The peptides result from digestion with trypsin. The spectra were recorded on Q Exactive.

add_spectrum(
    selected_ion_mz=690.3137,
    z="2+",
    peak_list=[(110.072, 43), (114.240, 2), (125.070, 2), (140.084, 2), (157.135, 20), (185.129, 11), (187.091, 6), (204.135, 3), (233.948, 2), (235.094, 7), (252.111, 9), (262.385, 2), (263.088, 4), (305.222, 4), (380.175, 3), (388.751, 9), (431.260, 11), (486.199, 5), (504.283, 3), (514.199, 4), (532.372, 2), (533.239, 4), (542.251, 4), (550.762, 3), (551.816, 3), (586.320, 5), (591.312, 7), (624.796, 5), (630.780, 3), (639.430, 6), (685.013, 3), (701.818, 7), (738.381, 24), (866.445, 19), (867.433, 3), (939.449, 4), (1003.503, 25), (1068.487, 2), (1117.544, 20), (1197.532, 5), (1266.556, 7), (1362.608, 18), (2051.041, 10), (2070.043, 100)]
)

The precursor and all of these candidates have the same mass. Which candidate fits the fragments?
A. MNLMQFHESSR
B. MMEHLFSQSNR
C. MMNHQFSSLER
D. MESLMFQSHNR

C fits best. b and y ions matched in the spectrum: 1 for A, 3 for B, 9 for C and 1 for D.

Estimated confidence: 99%
Peak assignments: {"immonium H": 110.07, "y_8+": 1003.50, "y_6+": 738.38, "y_9+": 1117.54, "y_7+": 866.45, "a_2+": 235.09, "y_5+": 591.31, "a_4+": 486.20, "y_10++": 624.80, "b_4+": 514.20, "b_2+": 263.09, "y_4+": 504.28, "y_9-NH3++": 550.76}